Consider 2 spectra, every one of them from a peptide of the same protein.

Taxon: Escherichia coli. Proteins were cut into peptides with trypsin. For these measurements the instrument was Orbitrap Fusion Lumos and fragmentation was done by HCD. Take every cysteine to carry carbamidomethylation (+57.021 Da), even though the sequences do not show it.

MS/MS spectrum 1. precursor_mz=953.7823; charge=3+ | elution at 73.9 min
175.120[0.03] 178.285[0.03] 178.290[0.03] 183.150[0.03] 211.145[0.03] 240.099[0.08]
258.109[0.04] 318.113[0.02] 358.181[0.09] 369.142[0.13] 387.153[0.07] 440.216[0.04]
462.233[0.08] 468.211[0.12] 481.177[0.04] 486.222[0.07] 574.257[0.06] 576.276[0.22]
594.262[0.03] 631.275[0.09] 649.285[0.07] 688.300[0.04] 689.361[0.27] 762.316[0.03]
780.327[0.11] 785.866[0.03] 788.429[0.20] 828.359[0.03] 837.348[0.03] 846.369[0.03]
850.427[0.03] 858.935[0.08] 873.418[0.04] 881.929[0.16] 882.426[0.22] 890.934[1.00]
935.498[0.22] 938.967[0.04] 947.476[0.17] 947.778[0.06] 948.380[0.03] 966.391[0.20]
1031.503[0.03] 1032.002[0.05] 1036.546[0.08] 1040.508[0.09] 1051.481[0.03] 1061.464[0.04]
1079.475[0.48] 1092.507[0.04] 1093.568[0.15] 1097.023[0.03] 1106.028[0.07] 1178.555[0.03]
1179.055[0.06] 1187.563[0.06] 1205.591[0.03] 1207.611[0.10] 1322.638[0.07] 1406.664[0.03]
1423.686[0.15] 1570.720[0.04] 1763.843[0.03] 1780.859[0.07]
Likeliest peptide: EQEVYMGEIPLM(ox)TDNGTFVINGTER, 0.99
Annotation:
890.934  y16(2+)
1079.475  b9
689.361  y6
576.276  y5
935.498  y8
882.426  y16-NH3(2+)
966.391  b8
788.429  y7
947.476  y17(2+)
881.929  y16-H2O(2+)
1093.568  y10
1423.686  y13
369.142  b3-H2O
468.211  b4-H2O
780.327  b6
1207.611  y11
1040.508  y19(2+)
631.275  b5-H2O
358.181  internal PLM(ox)
240.099  b2-H2O
858.935  y16-CH4SO(2+)
1036.546  y9
462.233  y4
1322.638  y12
387.153  b3
486.222  b4
1106.028  y20(2+)
649.285  b5
1780.859  y16
574.257  internal PLM(ox)TD
1187.563  y21(2+)
1179.055  y21-NH3(2+)
947.778  prec-H2O(3+)
1032.002  y19-NH3(2+)
1061.464  b9-H2O
688.300  internal PLM(ox)TDN
258.109  b2
938.967  y17-NH3(2+)
1570.720  y14
481.177  internal YMGE
948.380  b8-H2O
1178.555  y21-H2O(2+)
1031.503  y19-H2O(2+)
762.316  b6-H2O
1051.481  a9
1406.664  y13-NH3
211.145  internal IP
1097.023  y20-H2O(2+)
837.348  b7
785.866  y14(2+)
175.120  y1
183.150  internal IP-CO
1763.843  y16-NH3
318.113  internal MGE

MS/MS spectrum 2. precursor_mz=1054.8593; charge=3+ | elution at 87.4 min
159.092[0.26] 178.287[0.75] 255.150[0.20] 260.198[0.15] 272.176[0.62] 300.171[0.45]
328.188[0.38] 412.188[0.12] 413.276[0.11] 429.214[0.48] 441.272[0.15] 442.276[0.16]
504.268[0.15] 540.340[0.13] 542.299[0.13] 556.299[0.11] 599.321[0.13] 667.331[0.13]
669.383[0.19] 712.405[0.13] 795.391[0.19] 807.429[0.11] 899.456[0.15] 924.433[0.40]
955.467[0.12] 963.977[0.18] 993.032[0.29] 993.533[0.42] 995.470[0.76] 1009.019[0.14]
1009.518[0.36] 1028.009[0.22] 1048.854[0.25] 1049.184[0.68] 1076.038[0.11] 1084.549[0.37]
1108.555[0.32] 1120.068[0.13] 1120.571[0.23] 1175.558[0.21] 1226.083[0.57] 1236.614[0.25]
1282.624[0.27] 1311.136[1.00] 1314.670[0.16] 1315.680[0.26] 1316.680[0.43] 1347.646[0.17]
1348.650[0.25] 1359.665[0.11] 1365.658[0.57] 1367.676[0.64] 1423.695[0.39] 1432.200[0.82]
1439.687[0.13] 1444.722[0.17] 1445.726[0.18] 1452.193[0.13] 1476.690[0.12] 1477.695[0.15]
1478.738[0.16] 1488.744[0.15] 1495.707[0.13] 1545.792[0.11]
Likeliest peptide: WLELGLTDEEKQNQLEQLAEQYDELK, 0.99
Annotation:
1311.136  y22(2+)
1432.200  y24(2+)
995.470  y8
1049.184  prec-NH3(3+)
1367.676  y23(2+)
272.176  a2
1226.083  y20(2+)
1365.658  y11
429.214  b3
300.171  b2
924.433  y7
1423.695  y24-NH3(2+)
1084.549  b18(2+)
1108.555  y9
1282.624  y21(2+)
159.092  Imm-W
1048.854  prec-H2O(3+)
1348.650  y11-H2O M+1
1236.614  y10
1120.571  b19(2+) M+1
1028.009  b17(2+)
1175.558  y19(2+)
795.391  y6
963.977  b16(2+)
1347.646  y11-H2O
1478.738  y12
1314.670  b11
260.198  y2
899.456  b15(2+)
504.268  y4
1488.744  y25(2+)
599.321  b5
712.405  b6
1120.068  b19(2+)
667.331  y5
1452.193  b24(2+)
542.299  b4
955.467  b16-NH3(2+)
1076.038  b18-NH3(2+)

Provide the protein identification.
DNA-directed RNA polymerase subunit beta (rpoB, P0A8V4).

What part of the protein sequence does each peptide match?
EQEVYMGEIPLMTDNGTFVINGTER (119-143), WLELGLTDEEKQNQLEQLAEQYDELK (997-1022).

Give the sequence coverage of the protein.
Coverage = 51/1342 residues = 4%.